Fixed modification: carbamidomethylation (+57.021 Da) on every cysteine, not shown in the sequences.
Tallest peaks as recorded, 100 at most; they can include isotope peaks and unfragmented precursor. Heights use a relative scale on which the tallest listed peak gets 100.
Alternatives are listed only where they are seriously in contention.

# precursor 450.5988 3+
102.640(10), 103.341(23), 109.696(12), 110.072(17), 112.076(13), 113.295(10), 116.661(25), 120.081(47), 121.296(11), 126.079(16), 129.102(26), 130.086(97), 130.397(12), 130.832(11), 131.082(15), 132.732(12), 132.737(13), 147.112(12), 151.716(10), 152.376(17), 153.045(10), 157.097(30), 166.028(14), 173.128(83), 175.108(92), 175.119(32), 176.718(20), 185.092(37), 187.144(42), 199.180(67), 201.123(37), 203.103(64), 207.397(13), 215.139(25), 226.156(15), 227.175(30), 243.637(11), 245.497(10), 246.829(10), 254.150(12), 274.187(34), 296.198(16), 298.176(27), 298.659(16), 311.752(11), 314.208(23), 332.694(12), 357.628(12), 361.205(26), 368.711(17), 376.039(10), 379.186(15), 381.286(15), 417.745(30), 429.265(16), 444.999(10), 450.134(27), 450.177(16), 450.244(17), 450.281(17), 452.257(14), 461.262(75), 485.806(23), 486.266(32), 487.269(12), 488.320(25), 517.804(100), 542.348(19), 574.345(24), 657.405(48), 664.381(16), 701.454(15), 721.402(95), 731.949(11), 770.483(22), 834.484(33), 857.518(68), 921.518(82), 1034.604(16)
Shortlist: {"TTLLSLGTM[Oxidation]IRK": "99%"}
Formula: C58H108N16O18S | Calculated monoisotopic mass: 1348.7748 Da | Explained intensity: 65% | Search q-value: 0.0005 | Taxon: Stylophora pistillata | Precursor neutral mass: 1348.775 Da | Order not shown by the fragments: T8-R11
Fragment ions:
m/z 129.102: y1-H2O
m/z 130.086: y1-NH3
m/z 147.112: y1
m/z 173.128: internal LS-CO
m/z 175.108: a2
m/z 185.092: b2-H2O
m/z 187.144: internal TL-CO
m/z 199.180: internal LL-CO
m/z 201.123: internal LS
m/z 203.103: b2
m/z 215.139: internal TL
m/z 227.175: internal LL
m/z 296.198: internal LLS-H2O
m/z 298.176: b3-H2O
m/z 314.208: internal LLS
m/z 332.694: y5²⁺
m/z 361.205: y6²⁺
m/z 417.745: y7²⁺
m/z 429.265: b4
m/z 452.257: y8-H2O²⁺
m/z 461.262: y8²⁺
m/z 485.806: y9-CH4SO²⁺
m/z 517.804: y9²⁺
m/z 542.348: y10-CH4SO²⁺
m/z 574.345: y10²⁺
m/z 657.405: y6-CH4SO
m/z 664.381: y5
m/z 721.402: y6
m/z 770.483: y7-CH4SO
m/z 834.484: y7
m/z 857.518: y8-CH4SO
m/z 921.518: y8
m/z 1034.604: y9

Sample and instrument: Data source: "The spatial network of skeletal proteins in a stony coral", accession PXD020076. The biological material was derived from Stylophora pistillata. Sample conditions: material: skeleton (cleaned skeletal powder); treatment: BS3 cross-linking; extract: EDTA-soluble skeletal organic matrix. The protease here was trypsin. Measurements were performed with Q Exactive HF as the instrument.